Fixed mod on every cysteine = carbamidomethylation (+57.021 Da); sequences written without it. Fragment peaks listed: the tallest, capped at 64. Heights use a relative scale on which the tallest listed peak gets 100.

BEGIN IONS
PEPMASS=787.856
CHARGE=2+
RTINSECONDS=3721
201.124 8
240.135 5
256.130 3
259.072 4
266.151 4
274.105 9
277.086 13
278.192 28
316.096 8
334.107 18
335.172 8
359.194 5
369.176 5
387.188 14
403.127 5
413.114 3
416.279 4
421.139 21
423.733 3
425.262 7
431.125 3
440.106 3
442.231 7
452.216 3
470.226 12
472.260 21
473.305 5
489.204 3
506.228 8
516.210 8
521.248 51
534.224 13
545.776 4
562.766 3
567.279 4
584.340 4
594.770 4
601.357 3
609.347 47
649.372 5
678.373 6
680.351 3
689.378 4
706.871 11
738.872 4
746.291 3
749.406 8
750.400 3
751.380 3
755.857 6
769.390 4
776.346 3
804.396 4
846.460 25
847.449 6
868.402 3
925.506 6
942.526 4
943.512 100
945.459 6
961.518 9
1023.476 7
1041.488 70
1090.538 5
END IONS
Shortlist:
1. LSGEM[Oxidation]PPAS[Phospho]PSFPR[Label:13C(6)]	99%
Elemental formula: C59[13C]6H102N17O24PS | Theoretical neutral mass: 1573.6943 Da | Explained intensity: 81% | Bond coverage: 7 of 13 | Source protein: Lethal(3)malignant brain tumor-like protein 3 (L3MBTL3, Q96JM7)
Fragment annotation:
943.512  y9-98
1041.488  y9
521.248  y9^2
609.347  y5
278.192  y2
846.460  y8-98
421.139  internal SGEM[Oxidation]
472.260  y9-98^2
334.107  internal GEM[Oxidation]
387.188  b4
534.224  b5
277.086  internal EM[Oxidation]
470.226  b5-64
274.105  internal SGE
201.124  b2
316.096  internal GEM[Oxidation]-18
516.210  b5-18
749.406  y7-98
506.228  a5
1023.476  y9-18
425.262  y3
755.857  precursor-64^2
678.373  y6-98
1090.538  y10-98
240.135  b3-18
369.176  b4-18
359.194  a4
738.872  precursor-98^2
567.279  b6-64
594.770  y10^2
545.776  y10-98^2
266.151  internal PPA
776.346  y6
562.766  y10-64^2
423.733  y8-98^2

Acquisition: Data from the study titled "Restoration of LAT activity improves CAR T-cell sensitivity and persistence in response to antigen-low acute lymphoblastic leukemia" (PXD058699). The sample is from Homo sapiens. Sample details: strain: Jurkat (CD22BBz CAR clone) co-incubated with NALM6; material: cells; time: 15 min co-incubation; extract: phosphopeptides (TiO2 and Fe-NTA enrichment); fraction: high pH fraction 6. Cleavage enzyme: trypsin. Setup: Q Exactive HF-X, HCD.